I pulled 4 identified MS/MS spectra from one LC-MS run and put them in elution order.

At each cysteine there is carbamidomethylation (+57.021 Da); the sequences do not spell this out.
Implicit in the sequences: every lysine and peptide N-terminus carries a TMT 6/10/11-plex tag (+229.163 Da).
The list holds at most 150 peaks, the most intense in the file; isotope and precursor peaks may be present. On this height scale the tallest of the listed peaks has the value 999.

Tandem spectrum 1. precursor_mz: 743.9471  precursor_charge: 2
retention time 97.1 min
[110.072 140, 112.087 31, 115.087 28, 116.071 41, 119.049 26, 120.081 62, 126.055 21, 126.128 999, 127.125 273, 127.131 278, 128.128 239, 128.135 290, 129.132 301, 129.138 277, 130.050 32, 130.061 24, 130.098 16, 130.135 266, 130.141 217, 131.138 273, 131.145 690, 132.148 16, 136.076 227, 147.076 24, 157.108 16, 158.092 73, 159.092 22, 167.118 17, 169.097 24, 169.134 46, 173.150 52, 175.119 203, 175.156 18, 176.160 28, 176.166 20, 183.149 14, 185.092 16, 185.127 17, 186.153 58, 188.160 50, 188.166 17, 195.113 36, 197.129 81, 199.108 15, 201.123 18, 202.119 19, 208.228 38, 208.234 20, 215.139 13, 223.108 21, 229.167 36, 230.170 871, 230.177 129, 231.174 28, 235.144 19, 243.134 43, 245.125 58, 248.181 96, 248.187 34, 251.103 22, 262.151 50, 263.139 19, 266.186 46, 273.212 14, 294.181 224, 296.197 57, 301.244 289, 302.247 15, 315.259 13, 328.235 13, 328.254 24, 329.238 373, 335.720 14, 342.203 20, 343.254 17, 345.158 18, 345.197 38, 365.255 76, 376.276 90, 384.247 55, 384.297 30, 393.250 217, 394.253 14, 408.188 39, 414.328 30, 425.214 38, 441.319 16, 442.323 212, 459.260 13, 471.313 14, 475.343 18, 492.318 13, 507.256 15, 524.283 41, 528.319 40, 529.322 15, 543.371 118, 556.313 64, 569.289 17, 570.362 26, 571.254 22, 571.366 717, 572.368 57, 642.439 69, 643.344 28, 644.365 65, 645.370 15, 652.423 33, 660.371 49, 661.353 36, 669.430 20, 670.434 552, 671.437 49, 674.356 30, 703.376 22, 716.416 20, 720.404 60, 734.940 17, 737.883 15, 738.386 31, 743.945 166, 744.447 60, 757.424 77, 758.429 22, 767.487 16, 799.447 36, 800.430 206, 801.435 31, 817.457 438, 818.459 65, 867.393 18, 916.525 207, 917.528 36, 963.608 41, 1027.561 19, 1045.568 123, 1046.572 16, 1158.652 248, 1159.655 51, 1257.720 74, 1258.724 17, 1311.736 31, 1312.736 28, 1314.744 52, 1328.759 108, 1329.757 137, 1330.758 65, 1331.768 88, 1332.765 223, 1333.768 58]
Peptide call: VLEVPPVVYSR
Confidence in the match: 0.99
Molecular formula: C67[13C]4H116N15[15N]O18 | Monoisotopic mass: 1485.8758 Da | Error: +2.6 ppm | Matched intensity: 78% | Bonds covered: 9 of 10 | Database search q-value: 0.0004 | Organism: Homo sapiens | Observed mass: 1485.880 Da | Residues whose order the peaks leave open: P6-V7
Matched peaks: 112.087: R-NH3 immonium; 126.128: reporter ion; 127.125: reporter ion; 127.131: reporter ion; 128.128: reporter ion; 128.135: reporter ion; 129.132: reporter ion; 129.138: reporter ion; 130.135: reporter ion; 130.141: reporter ion; 131.138: reporter ion; 131.145: reporter ion; 132.148: reporter ion iso1; 136.076: Y immonium; 157.108: y1-H2O+; 158.092: y1-NH3+; 167.118: PP-CO internal; 169.134: VP-CO internal; 175.119: y1+; 195.113: PP internal; 197.129: VP internal; 215.139: LE-CO internal; 223.108: YS-CO internal; 230.170: intact tag; 231.174: intact tag iso1; 235.144: VY-CO internal; 243.134: LE internal; 245.125: y2-NH3+; 251.103: YS internal; 262.151: y2+; 263.139: VY internal; 294.181: VPP internal; 296.197: PVV internal; 301.244: a1+; 302.247: a1+ iso1; 329.238: b1+; 342.203: LEV internal; 393.250: VPPV internal; 394.253: VPPV internal iso1; 408.188: y3-NH3+; 414.328: a2+; 425.214: y3+; 442.323: b2+; 459.260: PVVY internal; 507.256: y4-NH3+; 524.283: y4+; 543.371: a3+; 556.313: PPVVY internal; 571.366: b3+; 572.368: b3+ iso1; 642.439: a4+; 643.344: PPVVYS internal; 652.423: b4-H2O+; 670.434: b4+; 671.437: b4+ iso1; 703.376: y6-NH3+; 720.404: y6+; 734.940: precursor-H2O++; 743.945: precursor++; 744.447: precursor++ iso1; 767.487: b5+; 799.447: y7-H2O+; 800.430: y7-NH3+; 801.435: y7-NH3+ iso1; 817.457: y7+; 818.459: y7+ iso1; 916.525: y8+; 917.528: y8+ iso1; 963.608: b7+; 1027.561: y9-H2O+; 1045.568: y9+; 1046.572: y9+ iso1; 1158.652: y10+; 1159.655: y10+ iso1

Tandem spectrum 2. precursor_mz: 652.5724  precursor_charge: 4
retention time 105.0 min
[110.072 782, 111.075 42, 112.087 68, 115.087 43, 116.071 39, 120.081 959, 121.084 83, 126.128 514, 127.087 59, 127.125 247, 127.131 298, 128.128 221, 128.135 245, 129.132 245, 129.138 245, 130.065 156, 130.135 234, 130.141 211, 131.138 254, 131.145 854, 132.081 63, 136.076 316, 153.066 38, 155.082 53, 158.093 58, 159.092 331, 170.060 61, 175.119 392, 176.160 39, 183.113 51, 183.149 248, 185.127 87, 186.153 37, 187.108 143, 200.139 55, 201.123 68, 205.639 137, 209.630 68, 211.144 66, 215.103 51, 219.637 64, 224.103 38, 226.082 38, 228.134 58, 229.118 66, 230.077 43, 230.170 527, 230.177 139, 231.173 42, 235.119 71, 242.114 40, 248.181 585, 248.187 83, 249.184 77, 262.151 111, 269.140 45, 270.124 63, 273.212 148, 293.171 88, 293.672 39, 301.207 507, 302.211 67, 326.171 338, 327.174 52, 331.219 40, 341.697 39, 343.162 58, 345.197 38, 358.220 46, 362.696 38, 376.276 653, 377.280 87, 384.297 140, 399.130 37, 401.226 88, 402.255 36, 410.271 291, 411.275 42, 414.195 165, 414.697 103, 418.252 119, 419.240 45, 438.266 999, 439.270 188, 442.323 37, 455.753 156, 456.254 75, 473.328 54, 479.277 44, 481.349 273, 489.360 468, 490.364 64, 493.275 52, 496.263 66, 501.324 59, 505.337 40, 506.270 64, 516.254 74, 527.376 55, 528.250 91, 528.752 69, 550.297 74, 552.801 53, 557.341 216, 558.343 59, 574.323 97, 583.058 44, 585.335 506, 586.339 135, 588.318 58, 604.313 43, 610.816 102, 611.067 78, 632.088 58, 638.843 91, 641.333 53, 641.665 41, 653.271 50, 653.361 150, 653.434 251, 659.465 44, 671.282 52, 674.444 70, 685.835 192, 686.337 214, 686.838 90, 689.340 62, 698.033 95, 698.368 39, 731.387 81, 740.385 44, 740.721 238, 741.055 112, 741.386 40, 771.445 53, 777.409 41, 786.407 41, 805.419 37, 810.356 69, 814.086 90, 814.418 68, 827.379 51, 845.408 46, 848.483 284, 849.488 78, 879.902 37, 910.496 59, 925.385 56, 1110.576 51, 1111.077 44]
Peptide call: AHFPLDVQWNDLDYMDSRR
Confidence in the match: 0.99
Molecular formula: C113[13C]4H172N31[15N]O34S | Monoisotopic mass: 2606.2539 Da | Error: +2.5 ppm | Matched intensity: 62% | Bonds covered: 10 of 18 | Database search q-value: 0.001 | Organism: Homo sapiens | Observed mass: 2606.260 Da | Residues whose order the peaks leave open: L5-D6, V7-D11, L12-D13, Y14-D16
Matched peaks: 110.072: H immonium; 111.075: H immonium iso1; 112.087: R-NH3 immonium; 120.081: F immonium; 121.084: F immonium iso1; 126.128: reporter ion; 127.125: reporter ion; 127.131: reporter ion; 128.128: reporter ion; 128.135: reporter ion; 129.132: reporter ion; 129.138: reporter ion; 130.135: reporter ion; 130.141: reporter ion; 131.138: reporter ion; 131.145: reporter ion; 136.076: Y immonium; 158.093: y1-NH3+; 159.092: W immonium; 175.119: y1+; 183.149: PL-CO internal; 187.108: DV-CO internal; 200.139: VQ-CO internal; 201.123: LD-CO internal; 209.630: y3++; 211.144: PL internal; 215.103: DV internal; 219.637: b2++; 228.134: VQ internal; 229.118: LD internal; 230.077: ND internal; 230.170: intact tag; 231.173: intact tag iso1; 273.212: a1+; 293.171: b3++; 293.672: b3++ iso1; 301.207: b1+; 302.211: b1+ iso1; 326.171: PLD internal; 327.174: PLD internal iso1; 331.219: y2+; 341.697: b4++; 343.162: DVQ internal; 401.226: y3-NH3+; 410.271: a2+; 411.275: a2+ iso1; 414.195: y6++; 414.697: y6++ iso1; 418.252: y3+; 438.266: b2+; 439.270: b2+ iso1; 455.753: b6++; 456.254: b6++ iso1; 516.254: y4-NH3+; 528.250: y8++; 528.752: y8++ iso1; 557.341: a3+; 558.343: a3+ iso1; 585.335: b3+; 586.339: b3+ iso1; 810.356: y6-NH3+; 827.379: y6+; 910.496: b6+; 925.385: y7-NH3+

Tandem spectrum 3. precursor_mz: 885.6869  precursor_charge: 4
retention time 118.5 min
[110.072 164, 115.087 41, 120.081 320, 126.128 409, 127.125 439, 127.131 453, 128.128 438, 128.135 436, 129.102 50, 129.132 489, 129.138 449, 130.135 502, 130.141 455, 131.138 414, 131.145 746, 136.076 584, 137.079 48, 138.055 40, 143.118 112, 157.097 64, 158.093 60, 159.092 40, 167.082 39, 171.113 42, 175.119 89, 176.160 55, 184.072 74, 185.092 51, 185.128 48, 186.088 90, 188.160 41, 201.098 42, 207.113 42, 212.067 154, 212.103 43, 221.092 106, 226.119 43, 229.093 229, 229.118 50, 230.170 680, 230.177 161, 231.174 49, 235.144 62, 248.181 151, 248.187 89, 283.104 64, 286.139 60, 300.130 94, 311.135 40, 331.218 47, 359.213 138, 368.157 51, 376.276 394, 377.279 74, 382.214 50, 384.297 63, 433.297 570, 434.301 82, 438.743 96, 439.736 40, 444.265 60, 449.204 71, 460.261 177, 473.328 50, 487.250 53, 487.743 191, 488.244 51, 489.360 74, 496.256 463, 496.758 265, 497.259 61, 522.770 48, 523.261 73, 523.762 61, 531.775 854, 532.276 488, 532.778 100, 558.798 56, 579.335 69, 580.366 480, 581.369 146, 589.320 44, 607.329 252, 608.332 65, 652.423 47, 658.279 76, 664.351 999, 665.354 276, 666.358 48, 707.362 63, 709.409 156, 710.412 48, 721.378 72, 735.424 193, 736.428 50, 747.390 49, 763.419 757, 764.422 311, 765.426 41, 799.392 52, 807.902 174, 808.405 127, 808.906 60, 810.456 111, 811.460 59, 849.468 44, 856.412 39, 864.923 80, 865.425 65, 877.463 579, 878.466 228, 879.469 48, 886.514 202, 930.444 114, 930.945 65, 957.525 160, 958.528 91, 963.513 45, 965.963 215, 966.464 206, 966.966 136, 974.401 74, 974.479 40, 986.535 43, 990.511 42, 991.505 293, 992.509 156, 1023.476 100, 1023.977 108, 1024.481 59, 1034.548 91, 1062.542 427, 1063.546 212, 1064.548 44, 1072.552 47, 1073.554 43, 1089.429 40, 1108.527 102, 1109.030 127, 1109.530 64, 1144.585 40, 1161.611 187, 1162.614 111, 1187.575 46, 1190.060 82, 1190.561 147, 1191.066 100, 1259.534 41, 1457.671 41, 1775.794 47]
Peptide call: ETFGVNNAVYGIDAMNPSSRDDFTEFGK
Confidence in the match: 0.99
Molecular formula: C150[13C]8H237N37[15N]2O51S | Monoisotopic mass: 3538.7080 Da | Error: +2.9 ppm | Matched intensity: 78% | Bonds covered: 23 of 27 | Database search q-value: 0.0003 | Organism: Homo sapiens | Observed mass: 3538.718 Da | Residues whose order the peaks leave open: G11-I12, P17-R20
Matched peaks: 120.081: F immonium; 126.128: reporter ion; 127.125: reporter ion; 127.131: reporter ion; 128.128: reporter ion; 128.135: reporter ion; 129.102: GV-CO internal; 129.132: reporter ion; 129.138: reporter ion; 130.135: reporter ion; 130.141: reporter ion; 131.138: reporter ion; 131.145: reporter ion; 136.076: Y immonium; 137.079: Y immonium iso1; 143.118: AV-CO internal; 157.097: GV internal; 158.093: NA-CO internal; 167.082: PS-H2O internal; 171.113: AV internal; 185.092: PS internal; 186.088: NA internal; 201.098: NN-CO internal; 212.103: NP internal; 221.092: YG internal; 229.093: NN internal; 229.118: ID internal; 230.170: intact tag; 231.174: intact tag iso1; 286.139: GID internal; 300.130: NNA internal; 331.218: a1+; 359.213: b1+; 376.276: y1+; 377.279: y1+ iso1; 433.297: y2+; 434.301: y2+ iso1; 449.204: YGID internal; 460.261: b2+; 579.335: a3+; 580.366: y3+; 581.369: y3+ iso1; 589.320: b3-H2O+; 607.329: b3+; 608.332: b3+ iso1; 658.279: PSSRDD internal; 664.351: b4+; 665.354: b4+ iso1; 666.358: b4+ iso2; 709.409: y4+; 710.412: y4+ iso1; 735.424: a5+; 736.428: a5+ iso1; 763.419: b5+; 764.422: b5+ iso1; 765.426: b5+ iso2; 799.392: y12-NH3++; 807.902: y12++; 808.405: y12++ iso1; 808.906: y12++ iso2; 810.456: y5+; 811.460: y5+ iso1; 849.468: a6+; 856.412: y13-NH3++; 864.923: y13++; 865.425: y13++ iso1; 877.463: b6+; 878.466: b6+ iso1; 879.469: b6+ iso2; 930.444: y14++; 930.945: y14++ iso1; 957.525: y6+; 958.528: y6+ iso1; 963.513: a7+; 965.963: y15++; 966.464: y15++ iso1; 966.966: y15++ iso2; 974.479: b7-NH3+; 991.505: b7+; 992.509: b7+ iso1; 1023.476: y16++; 1023.977: y16++ iso1; 1024.481: y16++ iso2; 1034.548: a8+; 1062.542: b8+; 1063.546: b8+ iso1; 1064.548: b8+ iso2; 1072.552: y7+; 1073.554: y7+ iso1; 1108.527: y18++; 1109.030: y18++ iso1; 1109.530: y18++ iso2; 1144.585: b9-NH3+; 1161.611: b9+; 1162.614: b9+ iso1; 1187.575: y8+; 1190.060: y19++; 1190.561: y19++ iso1; 1191.066: y19++ iso2

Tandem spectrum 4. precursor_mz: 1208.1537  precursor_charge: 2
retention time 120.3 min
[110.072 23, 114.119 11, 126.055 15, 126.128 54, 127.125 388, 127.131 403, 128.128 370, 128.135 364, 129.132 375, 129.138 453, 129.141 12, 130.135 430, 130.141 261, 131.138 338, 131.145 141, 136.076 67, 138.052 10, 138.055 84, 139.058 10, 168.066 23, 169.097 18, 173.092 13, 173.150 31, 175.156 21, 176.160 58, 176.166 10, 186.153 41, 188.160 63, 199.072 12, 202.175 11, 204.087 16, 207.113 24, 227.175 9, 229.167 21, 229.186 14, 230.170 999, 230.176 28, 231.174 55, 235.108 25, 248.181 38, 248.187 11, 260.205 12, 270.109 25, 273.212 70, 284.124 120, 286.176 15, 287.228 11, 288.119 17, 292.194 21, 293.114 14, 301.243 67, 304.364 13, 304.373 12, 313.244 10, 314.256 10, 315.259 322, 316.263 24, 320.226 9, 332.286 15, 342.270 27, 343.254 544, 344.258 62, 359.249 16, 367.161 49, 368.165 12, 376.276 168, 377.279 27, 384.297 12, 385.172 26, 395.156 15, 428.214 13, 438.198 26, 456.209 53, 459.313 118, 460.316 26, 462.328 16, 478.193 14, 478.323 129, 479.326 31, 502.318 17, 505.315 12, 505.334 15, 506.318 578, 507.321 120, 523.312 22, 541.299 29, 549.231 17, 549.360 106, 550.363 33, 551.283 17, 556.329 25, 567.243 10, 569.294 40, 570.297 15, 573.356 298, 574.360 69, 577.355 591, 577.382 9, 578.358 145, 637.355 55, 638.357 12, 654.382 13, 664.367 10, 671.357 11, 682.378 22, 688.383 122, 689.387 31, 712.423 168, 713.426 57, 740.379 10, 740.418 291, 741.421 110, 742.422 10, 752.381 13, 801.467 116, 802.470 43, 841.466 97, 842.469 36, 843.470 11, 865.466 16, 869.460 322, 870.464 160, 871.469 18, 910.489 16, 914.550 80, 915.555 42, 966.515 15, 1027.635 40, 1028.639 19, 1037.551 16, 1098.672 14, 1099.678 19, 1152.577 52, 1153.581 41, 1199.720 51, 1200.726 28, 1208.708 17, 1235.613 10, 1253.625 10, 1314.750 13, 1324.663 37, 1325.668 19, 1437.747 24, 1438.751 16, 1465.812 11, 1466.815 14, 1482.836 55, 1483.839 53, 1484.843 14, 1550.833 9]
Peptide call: LYAYEPADTALLLDNM[Oxidation]K
Confidence in the match: 0.99
Molecular formula: C104[13C]8H177N21[15N]2O33S | Monoisotopic mass: 2414.2809 Da | Error: +4.9 ppm | Matched intensity: 90% | Bonds covered: 16 of 16 | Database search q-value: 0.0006 | Organism: Homo sapiens | Observed mass: 2414.293 Da | Residues whose order the peaks leave open: none
Matched peaks: 126.128: reporter ion; 127.125: reporter ion; 127.131: reporter ion; 128.128: reporter ion; 128.135: reporter ion; 129.132: reporter ion; 129.138: reporter ion; 129.141: reporter ion; 130.135: reporter ion; 130.141: reporter ion; 131.138: reporter ion; 131.145: reporter ion; 136.076: Y immonium; 169.097: PA internal; 173.092: TA internal; 207.113: YA-CO internal; 227.175: LL internal; 230.170: intact tag; 231.174: intact tag iso1; 235.108: YA internal; 270.109: ADT-H2O internal; 284.124: PAD internal; 286.176: TAL internal; 288.119: ADT internal; 293.114: YE internal; 315.259: a1+; 316.263: a1+ iso1; 343.254: b1+; 344.258: b1+ iso1; 359.249: y1-NH3+; 376.276: y1+; 377.279: y1+ iso1; 385.172: PADT internal; 456.209: PADTA internal; 459.313: y2-CH4SO+; 460.316: y2-CH4SO+ iso1; 478.323: a2+; 479.326: a2+ iso1; 506.318: b2+; 507.321: b2+ iso1; 523.312: y2+; 549.360: a3+; 550.363: a3+ iso1; 569.294: PADTAL internal; 570.297: PADTAL internal iso1; 573.356: y3-CH4SO+; 574.360: y3-CH4SO+ iso1; 577.355: b3+; 578.358: b3+ iso1; 637.355: y3+; 638.357: y3+ iso1; 688.383: y4-CH4SO+; 689.387: y4-CH4SO+ iso1; 712.423: a4+; 713.426: a4+ iso1; 740.418: b4+; 741.421: b4+ iso1; 742.422: b4+ iso2; 752.381: y4+; 801.467: y5-CH4SO+; 802.470: y5-CH4SO+ iso1; 841.466: a5+; 842.469: a5+ iso1; 843.470: a5+ iso2; 865.466: y5+; 869.460: b5+; 870.464: b5+ iso1; 871.469: b5+ iso2; 914.550: y6-CH4SO+; 915.555: y6-CH4SO+ iso1; 966.515: b6+; 1027.635: y7-CH4SO+; 1028.639: y7-CH4SO+ iso1; 1037.551: b7+; 1098.672: y8-CH4SO+; 1099.678: y8-CH4SO+ iso1; 1152.577: b8+; 1153.581: b8+ iso1; 1199.720: y9-CH4SO+; 1200.726: y9-CH4SO+ iso1; 1235.613: b9-H2O+; 1253.625: b9+; 1314.750: y10-CH4SO+; 1324.663: b10+; 1325.668: b10+ iso1; 1437.747: b11+; 1438.751: b11+ iso1; 1482.836: y12-CH4SO+; 1483.839: y12-CH4SO+ iso1; 1484.843: y12-CH4SO+ iso2; 1550.833: b12+

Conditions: The analysed material came from Homo sapiens. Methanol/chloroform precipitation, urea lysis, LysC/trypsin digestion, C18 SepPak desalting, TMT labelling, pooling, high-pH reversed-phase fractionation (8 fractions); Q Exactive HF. Sample conditions: run type: fraction series; material: cells; fraction: 5. Proteolysis: trypsin. Instrument = Q Exactive HF; fragmentation = HCD.